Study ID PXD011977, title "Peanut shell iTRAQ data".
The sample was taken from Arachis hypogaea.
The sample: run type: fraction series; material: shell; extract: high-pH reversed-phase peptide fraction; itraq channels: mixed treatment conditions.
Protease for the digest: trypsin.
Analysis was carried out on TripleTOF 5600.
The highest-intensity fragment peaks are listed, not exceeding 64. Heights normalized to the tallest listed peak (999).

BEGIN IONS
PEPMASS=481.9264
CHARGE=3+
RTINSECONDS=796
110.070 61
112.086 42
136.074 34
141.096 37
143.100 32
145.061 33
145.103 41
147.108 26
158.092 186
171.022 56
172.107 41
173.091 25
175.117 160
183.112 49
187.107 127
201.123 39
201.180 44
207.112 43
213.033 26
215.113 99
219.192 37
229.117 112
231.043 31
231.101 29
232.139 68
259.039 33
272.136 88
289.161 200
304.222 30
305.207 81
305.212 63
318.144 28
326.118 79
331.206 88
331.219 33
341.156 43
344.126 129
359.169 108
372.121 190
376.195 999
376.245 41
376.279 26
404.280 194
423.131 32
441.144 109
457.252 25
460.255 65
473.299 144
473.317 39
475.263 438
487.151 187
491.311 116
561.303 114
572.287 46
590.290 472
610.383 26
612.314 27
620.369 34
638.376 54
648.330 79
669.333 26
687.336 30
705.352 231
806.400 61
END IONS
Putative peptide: (itraq8)-VSFTGSTEVGR, very strong, 99%
Modified residues: an iTRAQ 8-plex tag on the N-terminus
Molecular formula: C55[13C]7H102N17[15N]O21
Mass error: -6.8 ppm
Backbone bonds with an ion: 10 of 10
Stretches of unproven order: none
Peak identities: 112.086 [immonium R-NH3], 158.092 [y1-NH3], 175.117 [y1], 215.113 [y2-NH3], 232.139 [y2], 305.212 [whole tag], 331.206 [y3], 376.279 [a1], 404.280 [b1], 460.255 [y4], 473.299 [b2-H2O], 491.311 [b2], 561.303 [y5], 610.383 [a3], 620.369 [b3-H2O], 638.376 [b3], 648.330 [y6], 687.336 [y7-H2O], 705.352 [y7], 806.400 [y8]